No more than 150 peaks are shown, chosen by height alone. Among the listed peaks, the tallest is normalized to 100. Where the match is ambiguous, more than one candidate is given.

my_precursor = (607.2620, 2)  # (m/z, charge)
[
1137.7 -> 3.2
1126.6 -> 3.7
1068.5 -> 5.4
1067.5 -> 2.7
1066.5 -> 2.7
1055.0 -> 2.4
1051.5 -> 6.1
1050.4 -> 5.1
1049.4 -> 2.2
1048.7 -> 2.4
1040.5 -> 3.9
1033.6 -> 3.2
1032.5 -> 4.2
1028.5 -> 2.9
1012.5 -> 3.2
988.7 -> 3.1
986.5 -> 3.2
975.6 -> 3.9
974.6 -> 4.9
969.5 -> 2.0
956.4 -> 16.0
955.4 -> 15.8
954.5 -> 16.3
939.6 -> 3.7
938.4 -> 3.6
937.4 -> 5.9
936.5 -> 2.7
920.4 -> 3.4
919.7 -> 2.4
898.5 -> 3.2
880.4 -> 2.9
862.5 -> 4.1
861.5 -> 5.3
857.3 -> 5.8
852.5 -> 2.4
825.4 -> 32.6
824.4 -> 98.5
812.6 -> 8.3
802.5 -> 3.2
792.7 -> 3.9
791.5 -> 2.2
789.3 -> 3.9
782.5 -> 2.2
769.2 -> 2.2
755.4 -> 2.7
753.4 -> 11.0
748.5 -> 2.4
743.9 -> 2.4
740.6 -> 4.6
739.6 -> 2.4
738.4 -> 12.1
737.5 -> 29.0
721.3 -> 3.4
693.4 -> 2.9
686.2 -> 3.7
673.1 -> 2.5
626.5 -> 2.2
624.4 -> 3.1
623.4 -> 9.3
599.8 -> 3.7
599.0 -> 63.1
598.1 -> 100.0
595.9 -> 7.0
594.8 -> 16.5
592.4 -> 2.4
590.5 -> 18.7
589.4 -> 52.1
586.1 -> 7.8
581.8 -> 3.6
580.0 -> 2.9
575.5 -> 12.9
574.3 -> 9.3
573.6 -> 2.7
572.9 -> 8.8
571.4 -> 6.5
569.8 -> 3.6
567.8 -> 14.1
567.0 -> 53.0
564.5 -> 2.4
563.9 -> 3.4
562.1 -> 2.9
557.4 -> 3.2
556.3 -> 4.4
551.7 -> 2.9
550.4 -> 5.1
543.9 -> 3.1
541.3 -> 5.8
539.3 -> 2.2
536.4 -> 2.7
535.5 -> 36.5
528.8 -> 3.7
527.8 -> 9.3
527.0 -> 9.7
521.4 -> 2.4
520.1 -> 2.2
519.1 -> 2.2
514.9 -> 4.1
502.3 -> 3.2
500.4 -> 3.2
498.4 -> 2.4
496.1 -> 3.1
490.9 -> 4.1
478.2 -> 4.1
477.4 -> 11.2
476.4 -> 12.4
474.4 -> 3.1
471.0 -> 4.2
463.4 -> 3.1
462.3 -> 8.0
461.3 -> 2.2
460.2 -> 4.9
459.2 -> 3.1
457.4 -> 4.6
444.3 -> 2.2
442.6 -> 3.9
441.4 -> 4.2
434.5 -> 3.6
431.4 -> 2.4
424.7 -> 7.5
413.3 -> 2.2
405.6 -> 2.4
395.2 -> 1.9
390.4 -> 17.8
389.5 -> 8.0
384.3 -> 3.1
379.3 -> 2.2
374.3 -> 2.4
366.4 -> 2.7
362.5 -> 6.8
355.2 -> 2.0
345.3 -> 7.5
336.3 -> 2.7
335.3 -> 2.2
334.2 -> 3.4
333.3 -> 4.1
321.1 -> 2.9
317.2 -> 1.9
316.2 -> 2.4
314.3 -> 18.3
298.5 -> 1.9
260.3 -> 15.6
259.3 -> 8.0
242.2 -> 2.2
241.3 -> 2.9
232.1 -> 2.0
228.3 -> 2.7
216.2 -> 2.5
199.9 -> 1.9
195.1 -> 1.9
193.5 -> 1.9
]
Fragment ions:
y2: 260.3
y4: 476.4
y5: 623.4
y6: 737.5
y7: 824.4
y9^2: 535.5
b3: 259.3
b4: 390.4
b7: 738.4
b9: 954.5
b10: 1067.5
b3-H2O: 241.3
b6-NH3: 574.3
b9-H2O: 936.5
prec-H2O^2: 598.1
y5 M+1: 624.4
b7 M+1: 739.6
Best candidate: SGNMSNM(+15.99)SELK, probability 0.99
Cleavages seen: 8 of 10; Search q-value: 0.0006; Observed mass: 1212.509 Da; Order taken from the database: S1-G2, S8-E9

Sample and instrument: Organisms in this study: Bathymodiolus thermophilus and Bathymodiolus azoricus. Sample details: material: gill tissue. Enzyme: trypsin. MS2 resolution: low (0.5 m/z tolerance).